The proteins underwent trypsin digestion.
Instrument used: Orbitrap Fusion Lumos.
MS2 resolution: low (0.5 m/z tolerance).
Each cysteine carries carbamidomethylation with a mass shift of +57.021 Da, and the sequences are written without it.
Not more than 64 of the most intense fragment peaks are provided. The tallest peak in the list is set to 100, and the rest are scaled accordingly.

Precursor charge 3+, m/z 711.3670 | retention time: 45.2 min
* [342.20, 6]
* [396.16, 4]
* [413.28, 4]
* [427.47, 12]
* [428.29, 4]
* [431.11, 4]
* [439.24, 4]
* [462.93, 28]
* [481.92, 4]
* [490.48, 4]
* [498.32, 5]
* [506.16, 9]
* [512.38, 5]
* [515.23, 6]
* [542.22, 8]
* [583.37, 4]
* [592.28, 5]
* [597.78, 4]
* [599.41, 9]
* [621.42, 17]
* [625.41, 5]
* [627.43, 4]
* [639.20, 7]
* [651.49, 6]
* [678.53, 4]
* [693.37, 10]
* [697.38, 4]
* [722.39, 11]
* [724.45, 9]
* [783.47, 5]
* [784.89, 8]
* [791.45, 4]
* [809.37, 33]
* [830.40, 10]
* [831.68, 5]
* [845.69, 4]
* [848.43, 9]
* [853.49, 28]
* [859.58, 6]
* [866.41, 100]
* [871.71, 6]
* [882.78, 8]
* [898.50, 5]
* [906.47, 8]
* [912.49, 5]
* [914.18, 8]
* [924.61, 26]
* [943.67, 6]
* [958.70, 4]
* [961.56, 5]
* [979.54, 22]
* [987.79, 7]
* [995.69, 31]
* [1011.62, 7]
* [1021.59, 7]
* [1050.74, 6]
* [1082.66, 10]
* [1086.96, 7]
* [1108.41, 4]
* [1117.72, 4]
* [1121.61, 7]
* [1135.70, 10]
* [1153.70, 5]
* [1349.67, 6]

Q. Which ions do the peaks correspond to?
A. 621.42 y5, 722.39 y6 +T, 809.37 y7 +S, 866.41 y8 +G, 979.54 y9 +L, 1121.61 y11 +AA, 1349.67 y13 +VE, 987.79 y19²⁺, 599.41 b6, 783.47 b8 +AL, 1011.62 b10 +VE, 1082.66 b11 +A, 1153.70 b12 +A, 791.45 y7-H2O, 848.43 y8-H2O, 961.56 y9-H2O, 1135.70 b12-H2O, 506.16 b10²⁺ or y4

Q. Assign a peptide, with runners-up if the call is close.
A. ASPPFVALVEAALGSTDTTER
Match confidence: almost certain, 99%

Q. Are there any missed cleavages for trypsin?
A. None were missed.